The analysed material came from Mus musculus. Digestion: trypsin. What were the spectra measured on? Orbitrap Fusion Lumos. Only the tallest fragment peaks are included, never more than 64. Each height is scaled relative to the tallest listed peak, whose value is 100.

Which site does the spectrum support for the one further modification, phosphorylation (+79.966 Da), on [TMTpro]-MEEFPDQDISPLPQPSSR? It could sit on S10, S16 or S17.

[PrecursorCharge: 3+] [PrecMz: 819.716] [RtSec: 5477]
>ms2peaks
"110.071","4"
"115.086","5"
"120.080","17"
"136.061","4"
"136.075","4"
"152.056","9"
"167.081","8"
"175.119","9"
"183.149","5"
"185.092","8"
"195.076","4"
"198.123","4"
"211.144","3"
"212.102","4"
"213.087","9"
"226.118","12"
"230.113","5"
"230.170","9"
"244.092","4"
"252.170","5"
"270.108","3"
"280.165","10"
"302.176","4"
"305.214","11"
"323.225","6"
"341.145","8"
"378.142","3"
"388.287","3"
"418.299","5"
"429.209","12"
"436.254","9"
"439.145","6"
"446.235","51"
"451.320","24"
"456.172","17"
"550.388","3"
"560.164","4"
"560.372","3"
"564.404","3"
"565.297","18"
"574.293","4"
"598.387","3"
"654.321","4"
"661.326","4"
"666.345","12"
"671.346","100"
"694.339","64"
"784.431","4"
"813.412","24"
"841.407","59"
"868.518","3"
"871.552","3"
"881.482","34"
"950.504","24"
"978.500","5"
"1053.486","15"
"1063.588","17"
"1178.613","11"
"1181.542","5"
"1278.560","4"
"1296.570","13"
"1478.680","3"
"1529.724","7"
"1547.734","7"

The evidence from y4 at 446.235, y6 at 671.346 and y8 at 881.482 fits S10 and not S16. Putting the modification on S10 matches y4 at 446.235, y6 at 671.346 and y8 at 881.482; putting it on S17 does not. site: S10 | peptide: [TMTpro]-MEEFPDQDIS[Phospho]PLPQPSSR.

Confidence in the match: 0.99
Peak assignments:
120.080	F immonium
167.081	int(PS-H2O)
175.119	y1
183.149	int(PL-CO)
185.092	int(PS)
198.123	int(PQ-CO)
211.144	int(PL)
213.087	int(PD)
226.118	int(PQ)
244.092	int(DQ)
305.214	tag ion
341.145	int(PDQ)
378.142	int(IS[Phospho]P)
429.209	y4-NH3
436.254	b1
446.235	y4
456.172	int(PDQD)
565.297	b2
574.293	y5
654.321	y6-NH3
666.345	a3
671.346	y6
694.339	b3
784.431	y7
813.412	a4
841.407	b4
881.482	y8
950.504	y9-H3PO4
1053.486	b6
1063.588	y10-H3PO4
1178.613	y11-H3PO4
1181.542	b7
1278.560	b8-H2O
1296.570	b8
1478.680	b10-H3PO4